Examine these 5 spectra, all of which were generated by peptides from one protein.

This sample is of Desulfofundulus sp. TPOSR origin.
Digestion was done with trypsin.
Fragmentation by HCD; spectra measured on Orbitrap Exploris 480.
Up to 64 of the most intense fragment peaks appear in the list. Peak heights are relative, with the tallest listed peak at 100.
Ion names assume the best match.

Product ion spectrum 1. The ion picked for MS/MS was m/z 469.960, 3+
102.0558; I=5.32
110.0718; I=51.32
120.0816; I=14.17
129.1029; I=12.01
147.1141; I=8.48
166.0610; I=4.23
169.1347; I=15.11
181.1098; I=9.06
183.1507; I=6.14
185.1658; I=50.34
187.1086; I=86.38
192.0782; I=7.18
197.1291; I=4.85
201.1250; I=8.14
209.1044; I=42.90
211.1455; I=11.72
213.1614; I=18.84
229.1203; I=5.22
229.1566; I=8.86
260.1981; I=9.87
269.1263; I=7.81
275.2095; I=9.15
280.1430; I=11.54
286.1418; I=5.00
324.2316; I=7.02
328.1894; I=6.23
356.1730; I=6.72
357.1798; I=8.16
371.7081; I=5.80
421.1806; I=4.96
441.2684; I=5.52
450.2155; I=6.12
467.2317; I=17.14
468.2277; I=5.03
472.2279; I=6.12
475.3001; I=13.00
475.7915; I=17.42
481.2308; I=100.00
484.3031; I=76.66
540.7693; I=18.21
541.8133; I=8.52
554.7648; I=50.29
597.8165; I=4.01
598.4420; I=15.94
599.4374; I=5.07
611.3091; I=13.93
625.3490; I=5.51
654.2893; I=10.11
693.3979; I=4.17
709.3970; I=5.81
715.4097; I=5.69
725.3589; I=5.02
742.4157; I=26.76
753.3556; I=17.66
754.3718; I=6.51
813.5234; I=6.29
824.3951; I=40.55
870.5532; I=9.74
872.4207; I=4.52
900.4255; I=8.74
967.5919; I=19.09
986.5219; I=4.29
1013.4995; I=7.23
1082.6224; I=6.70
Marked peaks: y1-H2O at 129.1029; y1 at 147.1141; a2 at 185.1658; b2 at 213.1614; internal PGN at 269.1263; y2 at 275.2095; internal PLI at 324.2316; internal VID at 328.1894; b4 at 441.2684; y9-H2O^2 at 475.3001; y9-NH3^2 at 475.7915; y9^2 at 484.3031; y10^2 at 541.8133; y5 at 598.4420; b7 at 709.3970; y7 at 813.5234; y8 at 870.5532; y9 at 967.5919; y10 at 1082.6224
Possible peptides:
- IVIDPGNTPLIKK (0.99)

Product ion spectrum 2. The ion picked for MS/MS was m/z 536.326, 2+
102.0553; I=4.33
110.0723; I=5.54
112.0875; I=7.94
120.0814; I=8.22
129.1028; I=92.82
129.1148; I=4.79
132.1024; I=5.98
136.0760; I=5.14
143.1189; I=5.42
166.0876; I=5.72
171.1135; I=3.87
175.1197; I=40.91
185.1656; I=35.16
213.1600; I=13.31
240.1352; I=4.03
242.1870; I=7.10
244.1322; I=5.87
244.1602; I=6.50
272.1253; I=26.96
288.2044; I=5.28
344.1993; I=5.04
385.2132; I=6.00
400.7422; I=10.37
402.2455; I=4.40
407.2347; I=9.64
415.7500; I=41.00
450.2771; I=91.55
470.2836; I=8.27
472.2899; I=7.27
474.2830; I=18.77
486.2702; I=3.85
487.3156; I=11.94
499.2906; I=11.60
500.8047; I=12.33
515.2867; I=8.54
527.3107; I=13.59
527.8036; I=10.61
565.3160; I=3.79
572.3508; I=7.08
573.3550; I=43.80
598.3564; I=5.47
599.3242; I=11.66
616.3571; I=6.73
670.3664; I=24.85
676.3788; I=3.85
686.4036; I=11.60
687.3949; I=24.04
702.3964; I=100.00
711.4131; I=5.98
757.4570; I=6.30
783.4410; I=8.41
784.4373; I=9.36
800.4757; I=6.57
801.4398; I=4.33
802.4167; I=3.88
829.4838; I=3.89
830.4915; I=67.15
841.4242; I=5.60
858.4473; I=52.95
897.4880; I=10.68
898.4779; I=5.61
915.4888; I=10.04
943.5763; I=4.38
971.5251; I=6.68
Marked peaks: E immonium at 102.0553; R-NH3 immonium at 112.0875; R immonium at 129.1148; y1 at 175.1197; y2 at 288.2044; y6-NH3^2 at 407.2347; y6^2 at 415.7500; y7^2 at 472.2899; y3 at 474.2830; b5 at 499.2906; y8^2 at 500.8047; parent-H2O^2 at 527.3107; parent-NH3^2 at 527.8036; y4 at 573.3550; b6 at 598.3564; y5 at 702.3964; b7 at 784.4373; y6 at 830.4915; y7 at 943.5763
Possible peptides:
- AGIKEVWIR (0.90)

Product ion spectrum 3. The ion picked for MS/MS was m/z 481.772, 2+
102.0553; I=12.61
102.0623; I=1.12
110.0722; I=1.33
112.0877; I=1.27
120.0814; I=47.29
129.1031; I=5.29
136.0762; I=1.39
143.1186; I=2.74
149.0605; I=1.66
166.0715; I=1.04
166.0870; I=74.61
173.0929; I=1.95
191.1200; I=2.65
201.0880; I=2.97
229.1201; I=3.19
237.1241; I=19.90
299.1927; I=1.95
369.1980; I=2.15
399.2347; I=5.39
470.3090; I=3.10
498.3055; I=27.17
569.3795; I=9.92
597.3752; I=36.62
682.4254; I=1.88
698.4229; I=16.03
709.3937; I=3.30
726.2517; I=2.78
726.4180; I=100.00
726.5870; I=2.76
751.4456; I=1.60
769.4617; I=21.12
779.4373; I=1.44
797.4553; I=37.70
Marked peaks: E immonium at 102.0553; R-NH3 immonium at 112.0877; F immonium at 120.0814; y1 at 166.0870; internal EA-CO at 173.0929; internal EA at 201.0880; internal EV at 229.1201; y2 at 237.1241; b5^2 at 299.1927; b3 at 399.2347; a4 at 470.3090; b4 at 498.3055; a5 at 569.3795; b5 at 597.3752; a6 at 698.4229; b6-NH3 at 709.3937; b6 at 726.4180; a7 at 769.4617; b7-H2O at 779.4373; b7 at 797.4553
Possible peptides:
- RLEVVEAF (0.98)

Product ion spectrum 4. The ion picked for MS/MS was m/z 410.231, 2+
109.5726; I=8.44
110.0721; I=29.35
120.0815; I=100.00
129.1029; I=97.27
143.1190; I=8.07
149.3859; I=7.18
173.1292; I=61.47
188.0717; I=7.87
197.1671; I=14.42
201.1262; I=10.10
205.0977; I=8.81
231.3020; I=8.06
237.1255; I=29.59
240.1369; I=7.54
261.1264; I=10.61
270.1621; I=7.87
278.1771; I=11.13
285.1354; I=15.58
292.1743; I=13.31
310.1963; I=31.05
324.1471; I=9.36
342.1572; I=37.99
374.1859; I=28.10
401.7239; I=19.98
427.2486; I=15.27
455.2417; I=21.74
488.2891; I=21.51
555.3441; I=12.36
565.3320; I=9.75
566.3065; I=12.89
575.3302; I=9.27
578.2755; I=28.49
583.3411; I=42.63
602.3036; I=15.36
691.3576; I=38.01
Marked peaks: H immonium at 110.0721; F immonium at 120.0815; internal GF at 205.0977; y2 at 237.1255; internal FH at 285.1354; b5^2 at 292.1743; internal GFH at 342.1572; y3 at 374.1859; parent-NH3^2 at 401.7239; internal LGFH at 455.2417; a5 at 555.3441; b5-H2O at 565.3320; y5 at 578.2755; b5 at 583.3411; y6 at 691.3576
Possible peptides:
- KLGFHFA (0.99)

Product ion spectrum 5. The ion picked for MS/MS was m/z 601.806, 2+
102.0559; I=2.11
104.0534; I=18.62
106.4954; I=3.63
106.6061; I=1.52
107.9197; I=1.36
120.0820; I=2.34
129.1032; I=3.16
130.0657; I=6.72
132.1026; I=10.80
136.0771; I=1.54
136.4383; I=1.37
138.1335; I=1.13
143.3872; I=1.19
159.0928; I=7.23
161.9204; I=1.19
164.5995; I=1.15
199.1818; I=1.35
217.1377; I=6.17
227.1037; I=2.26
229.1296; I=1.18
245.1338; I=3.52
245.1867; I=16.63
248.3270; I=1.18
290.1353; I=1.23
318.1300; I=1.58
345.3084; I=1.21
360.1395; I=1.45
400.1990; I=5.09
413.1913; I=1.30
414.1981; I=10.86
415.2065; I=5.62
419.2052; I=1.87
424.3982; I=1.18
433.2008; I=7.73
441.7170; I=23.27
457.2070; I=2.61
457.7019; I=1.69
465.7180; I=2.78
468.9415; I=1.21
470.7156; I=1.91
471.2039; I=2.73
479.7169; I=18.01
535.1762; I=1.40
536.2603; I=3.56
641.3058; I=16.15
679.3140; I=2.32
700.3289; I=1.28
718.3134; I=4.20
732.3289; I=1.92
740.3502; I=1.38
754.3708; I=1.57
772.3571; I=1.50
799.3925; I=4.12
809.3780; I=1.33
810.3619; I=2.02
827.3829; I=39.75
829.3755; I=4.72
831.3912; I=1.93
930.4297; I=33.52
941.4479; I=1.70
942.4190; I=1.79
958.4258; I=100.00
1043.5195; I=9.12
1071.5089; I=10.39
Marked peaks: E immonium at 102.0559; M immonium at 104.0534; y1 at 132.1026; W immonium at 159.0928; internal MI-CO at 217.1377; internal PE at 227.1037; internal MI at 245.1338; y2 at 245.1867; internal WM-CO at 290.1353; internal WM at 318.1300; b7^2 at 414.1981; b4 at 415.2065; b8-H2O^2 at 470.7156; b8-NH3^2 at 471.2039; b8^2 at 479.7169; b9^2 at 536.2603; b6 at 641.3058; a7 at 799.3925; b7-H2O at 809.3780; b7-NH3 at 810.3619; b7 at 827.3829; a8 at 930.4297; b8 at 958.4258; a9 at 1043.5195; b9 at 1071.5089
Possible peptides:
- SGNRPEWMIL (0.99)

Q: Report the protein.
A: DNA-directed RNA polymerase subunit beta' (rpoC, A0A1M6LZ86, Desulfofundulus thermosubterraneus).

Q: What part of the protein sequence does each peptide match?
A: IVIDPGNTPLIKK (135-147), RLEVVEAF (209-216), SGNRPEWMIL (219-228), KLGFHFA (601-607), AGIKEVWIR (835-843).

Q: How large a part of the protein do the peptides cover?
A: Out of 1169 residues, 47; that is 4%.